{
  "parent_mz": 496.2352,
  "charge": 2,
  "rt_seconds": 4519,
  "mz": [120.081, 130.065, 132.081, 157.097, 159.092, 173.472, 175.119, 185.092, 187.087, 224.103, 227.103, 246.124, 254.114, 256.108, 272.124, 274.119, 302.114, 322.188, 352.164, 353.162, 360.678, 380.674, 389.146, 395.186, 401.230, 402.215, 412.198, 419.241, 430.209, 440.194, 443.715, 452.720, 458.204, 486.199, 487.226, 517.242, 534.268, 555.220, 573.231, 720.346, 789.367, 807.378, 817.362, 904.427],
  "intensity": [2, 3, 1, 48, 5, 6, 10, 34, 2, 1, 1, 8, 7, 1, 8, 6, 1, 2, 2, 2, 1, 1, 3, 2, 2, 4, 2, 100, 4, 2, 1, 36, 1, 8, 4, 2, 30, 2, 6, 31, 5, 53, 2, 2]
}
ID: SPSWDPFR
Assignment confidence: 0.99
Modifications: none | Elemental formula: C46H62N12O13 | Theoretical neutral mass: 990.4559 Da | Error: -0.1 ppm | Backbone bonds with an ion: 7 of 7 | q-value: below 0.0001 | Measured neutral mass: 990.456 Da | Residues whose order the peaks leave open: none
Matched peaks: Imm-F (120.081) | a2 (157.097) | Imm-W (159.092) | y1 (175.119) | b2 (185.092) | int SW-CO (246.124) | b3-H2O (254.114) | int SW-H2O (256.108) | b3 (272.124) | int SW (274.119) | int WD (302.114) | y2 (322.188) | y5-NH3²⁺ (352.164) | y5²⁺ (360.678) | int SWD (389.146) | y6-H2O²⁺ (395.186) | y3-H2O (401.230) | y3-NH3 (402.215) | y3 (419.241) | a4 (430.209) | b4-H2O (440.194) | y7-H2O²⁺ (443.715) | y7²⁺ (452.720) | b4 (458.204) | int PSWD (486.199) | p-H2O²⁺ (487.226) | y4-NH3 (517.242) | y4 (534.268) | b5-H2O (555.220) | b5 (573.231) | y5 (720.346) | y6-H2O (789.367) | y6 (807.378) | y7 (904.427)

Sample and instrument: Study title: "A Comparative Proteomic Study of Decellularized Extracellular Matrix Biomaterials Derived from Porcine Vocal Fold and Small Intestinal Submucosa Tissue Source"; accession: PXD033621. The sample under study is from Sus scrofa. Sample details: material: vocal fold; treatment: native (not decellularized). The protein sample was treated with trypsin for digestion. The mass spectrometer used for acquisition was Orbitrap Fusion.